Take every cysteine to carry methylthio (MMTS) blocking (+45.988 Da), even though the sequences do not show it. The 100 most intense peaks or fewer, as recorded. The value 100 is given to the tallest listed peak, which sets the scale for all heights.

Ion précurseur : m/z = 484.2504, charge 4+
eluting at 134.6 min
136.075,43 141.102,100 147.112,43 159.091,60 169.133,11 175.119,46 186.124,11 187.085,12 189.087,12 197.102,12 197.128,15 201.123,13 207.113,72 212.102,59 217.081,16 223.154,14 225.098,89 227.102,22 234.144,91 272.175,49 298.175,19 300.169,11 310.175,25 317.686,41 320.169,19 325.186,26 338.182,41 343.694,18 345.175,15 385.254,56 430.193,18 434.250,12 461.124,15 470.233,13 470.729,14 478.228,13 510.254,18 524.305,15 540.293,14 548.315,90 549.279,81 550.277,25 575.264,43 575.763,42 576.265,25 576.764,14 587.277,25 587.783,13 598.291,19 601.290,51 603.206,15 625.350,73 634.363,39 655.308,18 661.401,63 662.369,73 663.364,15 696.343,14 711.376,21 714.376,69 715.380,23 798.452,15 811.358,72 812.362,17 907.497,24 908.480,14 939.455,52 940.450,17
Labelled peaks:
y1: 147.112
y2: 234.144
y4: 510.254
y5: 696.343
y6: 811.358
y7: 939.455
y7(2+): 470.233
y9(2+): 587.277
b2: 201.123
b3: 338.182
b5: 549.279
b6: 662.369
y3-H2O: 345.175
b3-H2O: 320.169
a6: 634.363
int. PNI: 325.186
int. SFKD: 478.228
imm. W: 159.091
b5 iso1: 550.277
y9(2+) iso1: 587.783
y6 iso1: 812.362
y7 iso1: 940.450
Candidate: LSHPNIVSFKDWFESK (firm)
PTMs: none | Chemical formula: C91H132N22O25 | Precursor mass error: -0.5 ppm | Matched intensity: 35% | Bonds covered: 11 of 15 | Observed mass: 1932.972 Da

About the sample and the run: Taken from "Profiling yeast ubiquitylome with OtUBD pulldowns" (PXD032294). The material is from Saccharomyces cerevisiae. Recorded for this sample: material: whole cell lysate, affinity pulldown eluate; medium: YPD; time: mid-exponential phase. Proteins were cut into peptides with trypsin. Acquired on Q Exactive.